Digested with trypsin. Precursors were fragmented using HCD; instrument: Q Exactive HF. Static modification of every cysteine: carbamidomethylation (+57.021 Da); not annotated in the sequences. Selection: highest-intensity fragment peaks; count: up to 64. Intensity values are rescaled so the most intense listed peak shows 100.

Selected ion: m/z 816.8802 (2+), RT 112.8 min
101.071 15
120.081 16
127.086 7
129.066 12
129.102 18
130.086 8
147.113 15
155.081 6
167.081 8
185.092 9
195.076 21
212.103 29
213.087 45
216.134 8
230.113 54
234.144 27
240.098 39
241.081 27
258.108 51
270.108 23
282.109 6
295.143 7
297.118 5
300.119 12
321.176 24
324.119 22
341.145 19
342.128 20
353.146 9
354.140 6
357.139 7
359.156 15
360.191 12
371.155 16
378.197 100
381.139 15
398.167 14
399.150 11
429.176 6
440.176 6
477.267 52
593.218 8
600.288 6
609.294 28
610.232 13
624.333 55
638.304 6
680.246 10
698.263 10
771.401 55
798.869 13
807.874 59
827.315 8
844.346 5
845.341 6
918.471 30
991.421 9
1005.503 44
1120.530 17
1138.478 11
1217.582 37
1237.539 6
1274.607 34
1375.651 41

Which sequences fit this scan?
QETGPDSFFFVGSSK (99%)

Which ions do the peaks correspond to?
378.20 y4, 807.87 parent-H2O^2, 771.40 y7, 624.33 y6, 230.11 a2, 477.27 y5, 258.11 b2, 213.09 int PD, 1005.50 y9, 1375.65 y13, 240.10 b2-H2O, 1217.58 y11, 1274.61 y12, 918.47 y8, 609.29 y11^2, 234.14 y2, 241.08 b2-NH3, 321.18 y3, 270.11 int GPD, 342.13 b3-NH3, 341.15 b3-H2O, 129.10 y1-H2O, 1120.53 y10, 120.08 immonium F, 371.16 int TGPD, 359.16 b3, 147.11 y1, 101.07 a1, 398.17 b4-H2O, 300.12 int PDS, 360.19 y4-H2O, 1138.48 b10-H2O, 399.15 b4-NH3, 698.26 b7-NH3, 991.42 b9-H2O, 185.09 int PD-CO, 130.09 y1-NH3, 216.13 y2-H2O, 127.09 int GP-CO, 357.14 int GPDS, 295.14 int FF, 600.29 y11-H2O^2, 282.11 int PDS-H2O, 155.08 int GP, 844.35 b8-H2O

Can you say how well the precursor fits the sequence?
Expected m/z 816.8807; deviation -0.6 ppm.